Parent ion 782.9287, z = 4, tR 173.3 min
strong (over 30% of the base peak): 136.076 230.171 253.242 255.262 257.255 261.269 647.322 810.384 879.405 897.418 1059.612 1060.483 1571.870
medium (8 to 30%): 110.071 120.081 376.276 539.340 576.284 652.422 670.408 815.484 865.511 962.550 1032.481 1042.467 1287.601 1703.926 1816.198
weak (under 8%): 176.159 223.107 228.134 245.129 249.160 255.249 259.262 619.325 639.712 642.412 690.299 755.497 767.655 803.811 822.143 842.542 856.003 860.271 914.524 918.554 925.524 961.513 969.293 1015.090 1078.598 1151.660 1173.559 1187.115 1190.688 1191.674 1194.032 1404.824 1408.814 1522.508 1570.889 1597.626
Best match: (tmt)-SDGSAYSYINLPTNK(tmt)PFYLYK(tmt)
Certainty: 0.99
Mods: a TMT 6/10/11-plex tag on the N-terminus, a TMT 6/10/11-plex tag on K15 and a TMT 6/10/11-plex tag on K21; Chemical formula: C139[13C]12H225N28[15N]3O40; Theoretical neutral mass: 3127.6839 Da; Explained intensity: 60%; Bond coverage: 13 of 20; Observed mass: 3127.686 Da; Residues whose order the peaks leave open: S1-S4, L11-K15
Assigned peaks: 376.28 [y1]; 539.34 [y2]; 652.42 [y3]; 815.48 [y4]; 962.55 [y5]; 1059.61 [y6]; 576.28 [b4]; 647.32 [b5]; 810.38 [b6]; 897.42 [b7]; 1060.48 [b8]; 1173.56 [b9]; 1287.60 [b10]; 856.00 [y10-H2O 2+]; 1151.66 [y15-NH3 2+]; 879.41 [b7-H2O]; 1042.47 [b8-H2O]; 619.33 [a5]; 1032.48 [a8]; 228.13 [int(IN)]; 245.13 [int(PF)]; 670.41 [int(PTNK(tmt))]; 914.52 [int(PTNK(tmt)PF)]; 120.08 [imm(F)]; 136.08 [imm(Y)]; 230.17 [intact tag]

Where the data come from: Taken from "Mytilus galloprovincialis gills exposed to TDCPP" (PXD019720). Sample organism: Mytilus galloprovincialis. The sample: run type: fraction series; material: gills; mixed conditions: control, solvent control (acetone) and TDCPP 10 µg/L at 7 and 28 days; extract: high pH reversed-phase peptide fraction; fraction: fraction 7. Proteolysis: trypsin. The instrument was LTQ Orbitrap Elite.